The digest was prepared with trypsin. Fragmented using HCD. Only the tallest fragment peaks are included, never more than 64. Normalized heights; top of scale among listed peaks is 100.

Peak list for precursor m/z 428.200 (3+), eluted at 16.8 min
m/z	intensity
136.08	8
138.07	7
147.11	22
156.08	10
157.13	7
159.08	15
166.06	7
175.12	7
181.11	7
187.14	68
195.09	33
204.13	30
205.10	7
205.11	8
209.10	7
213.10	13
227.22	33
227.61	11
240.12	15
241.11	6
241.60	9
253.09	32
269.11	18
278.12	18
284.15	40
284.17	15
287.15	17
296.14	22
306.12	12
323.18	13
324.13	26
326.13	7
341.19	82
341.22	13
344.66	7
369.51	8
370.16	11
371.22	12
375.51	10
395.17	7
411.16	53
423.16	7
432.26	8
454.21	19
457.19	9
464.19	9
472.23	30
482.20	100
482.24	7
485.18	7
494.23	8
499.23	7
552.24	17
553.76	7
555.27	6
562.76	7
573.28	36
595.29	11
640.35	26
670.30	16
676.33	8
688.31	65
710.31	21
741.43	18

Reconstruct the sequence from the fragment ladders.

Precursor m/z 428.200 at 3+ works out to 1281.578 Da neutral mass.

y ladder, starting at 19.018 for water plus a proton, read from the C-terminus:
y1 147.11: +128.09 = K
y2 204.13: +57.02 = G
y3 341.19: +137.06 = H
y4 472.23: +131.04 = M
y5 573.28: +101.05 = T
y6 688.31: +115.03 = D
Delta (MH+ - last y): 594.28 = an open gap

b series (read from the N-terminus; start 1.007, a proton):
b2 159.08: +158.07 = a gap that may be A + S, or G + T (this step gives no order)
b3 296.14: +137.06 = H
b4 411.16: +115.02 = D
b5 482.20: +71.04 = A
b6 595.29: +113.09 = L/I
b7 710.31: +115.02 = D

What the steps support is <158.07>HDALDTMHGK; they leave the rest open. L stands for leucine or isoleucine, which have the same mass.

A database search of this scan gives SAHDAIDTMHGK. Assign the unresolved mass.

158.07 = SA (calculated 158.069)
Peptide mass: 1281.577 Da (calculated).

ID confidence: very high
Fragment assignments: 482.20 b5, 341.19 y3, 688.31 y6, 411.16 b4, 573.28 y5, 195.09 internal HG, 253.09 internal HD, 472.23 y4, 204.13 y2, 324.13 internal AHD, 147.11 y1, 296.14 b3, 710.31 b7, 454.21 a5, 269.11 internal MH, 278.12 b3-H2O, 287.15 y5++, 670.30 y6-H2O, 159.08 b2, 323.18 y3-H2O, 595.29 b6, 370.16 internal TMH, 375.51 y10+++, 464.19 b5-H2O, 241.60 b5++, 494.23 y9++, 485.18 internal DTMH, 553.76 y10-H2O++, 181.11 internal AH-CO, 326.13 internal MHG, 395.17 internal AHDA, 344.66 y6++, 209.10 internal AH, 562.76 y10++, 555.27 y5-H2O, 241.11 internal MH-CO